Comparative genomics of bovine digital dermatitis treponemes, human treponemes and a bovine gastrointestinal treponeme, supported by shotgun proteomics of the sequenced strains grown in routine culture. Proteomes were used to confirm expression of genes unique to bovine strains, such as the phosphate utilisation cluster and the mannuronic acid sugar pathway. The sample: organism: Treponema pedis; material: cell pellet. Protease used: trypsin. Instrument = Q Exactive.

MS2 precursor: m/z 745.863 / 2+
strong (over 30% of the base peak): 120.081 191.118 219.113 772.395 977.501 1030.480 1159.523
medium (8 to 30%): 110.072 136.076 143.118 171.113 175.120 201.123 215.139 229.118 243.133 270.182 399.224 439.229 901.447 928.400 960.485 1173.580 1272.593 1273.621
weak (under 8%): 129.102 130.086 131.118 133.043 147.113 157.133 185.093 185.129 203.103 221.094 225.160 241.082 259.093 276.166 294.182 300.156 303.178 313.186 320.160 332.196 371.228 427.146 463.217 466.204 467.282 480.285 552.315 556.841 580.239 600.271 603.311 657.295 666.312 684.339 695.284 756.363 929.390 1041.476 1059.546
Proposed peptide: FALEEEGYIYTR
Posterior probability: 99%
Modifications: none; Molecular formula: C69H99N15O22; Monoisotopic mass: 1489.7089 Da; Share of listed intensity explained: 61%; Bond coverage: 9 of 11
Marked peaks:
| m/z | ion |
|---|---|
| 120.081 | Imm-F |
| 136.076 | Imm-Y |
| 157.133 | internal-AL-CO |
| 175.120 | y1 |
| 185.129 | internal-AL |
| 191.118 | a2 |
| 215.139 | internal-LE-CO |
| 219.113 | b2 |
| 221.094 | internal-GY |
| 241.082 | internal-EE-H2O |
| 243.133 | internal-LE |
| 259.093 | internal-EE |
| 276.166 | y2 |
| 332.196 | b3 |
| 439.229 | y3 |
| 552.315 | y4 |
| 772.395 | y6 |
| 901.447 | y7 |
| 1030.480 | y8 |
| 1159.523 | y9 |
| 1272.593 | y10 |
Probably co-isolated: NGDGM[Oxidation]LGYVLC[Carbamidomethyl]IGDVGHNDSK, charge 3, m/z 746.34; its peaks: y1 147.113, y4 463.217, y5 600.271, y6 657.295, y7 756.363